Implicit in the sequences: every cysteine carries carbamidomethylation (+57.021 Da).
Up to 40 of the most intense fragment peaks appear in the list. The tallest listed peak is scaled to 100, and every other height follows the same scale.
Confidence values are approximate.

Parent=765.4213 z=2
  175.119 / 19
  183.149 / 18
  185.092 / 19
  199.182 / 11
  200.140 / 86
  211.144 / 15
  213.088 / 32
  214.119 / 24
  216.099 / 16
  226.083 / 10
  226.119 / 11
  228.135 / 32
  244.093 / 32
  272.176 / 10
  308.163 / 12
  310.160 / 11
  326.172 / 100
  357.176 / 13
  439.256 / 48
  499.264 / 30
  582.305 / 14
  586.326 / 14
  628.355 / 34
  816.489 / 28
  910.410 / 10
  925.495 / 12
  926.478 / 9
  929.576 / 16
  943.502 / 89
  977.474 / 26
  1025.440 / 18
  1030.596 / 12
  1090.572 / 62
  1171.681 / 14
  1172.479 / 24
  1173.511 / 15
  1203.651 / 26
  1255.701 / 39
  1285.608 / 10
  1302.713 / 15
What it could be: {"NIMNQISIQLVEK": "70%", "DPILFPSFIHSQK isolated at M+1": "15%", "anything else": "15%"}
The evidence is split between these peptides.
Neutral mass: 1528.828 Da
Ion assignments (first sequence):
mz,ion
200.140,a2
228.135,b2
586.326,y10 2+
816.489,y7
929.576,y8
1171.681,y10
1302.713,y11

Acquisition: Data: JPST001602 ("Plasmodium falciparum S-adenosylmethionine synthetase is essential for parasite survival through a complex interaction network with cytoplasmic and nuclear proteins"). The sample: organism: Plasmodium falciparum; strain: NF54; extract: streptavidin pull-down of biotinylated proteins; method: nanoLC-MS/MS Orbitrap Exploris 480 DDA positive mode. The proteins underwent trypsin digestion. Fragmented using HCD.